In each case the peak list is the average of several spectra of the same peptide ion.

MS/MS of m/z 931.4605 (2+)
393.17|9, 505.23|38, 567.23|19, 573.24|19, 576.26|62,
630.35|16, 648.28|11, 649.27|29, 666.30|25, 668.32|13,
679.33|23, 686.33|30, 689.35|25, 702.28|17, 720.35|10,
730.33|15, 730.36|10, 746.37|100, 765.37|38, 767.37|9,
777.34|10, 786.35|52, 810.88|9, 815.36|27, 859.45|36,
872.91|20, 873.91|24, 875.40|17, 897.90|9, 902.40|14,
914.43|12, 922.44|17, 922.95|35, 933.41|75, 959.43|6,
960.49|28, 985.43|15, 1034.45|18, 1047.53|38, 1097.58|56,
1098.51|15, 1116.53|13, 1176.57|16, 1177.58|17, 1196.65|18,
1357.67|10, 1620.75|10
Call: IQSEDLESTLGLAGSADR
Posterior probability: 0.99
Modified residues: none | Monoisotopic mass: 1860.9065 Da | Backbone bonds with an ion: 11 of 17 | Order not fixed by the main ion series: I1-Q2, E4-D5, G14-R18
Annotation: 505.23 y5, 573.24 b5, 576.26 y6, 668.32 b6-H2O, 686.33 b6, 689.35 y7, 746.37 y8, 767.37 y15(2+), 810.88 y16(2+), 815.36 b7, 859.45 y9, 902.40 b8, 922.44 precursor-H2O(2+), 922.95 precursor-NH3(2+), 960.49 y10, 985.43 b9-H2O, 1047.53 y11, 1098.51 b10-H2O, 1116.53 b10, 1176.57 y12, 1177.58 y12 13C, 1357.67 b13, 1620.75 y16

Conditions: Sample from Zea mays. Fragmentation used: CID.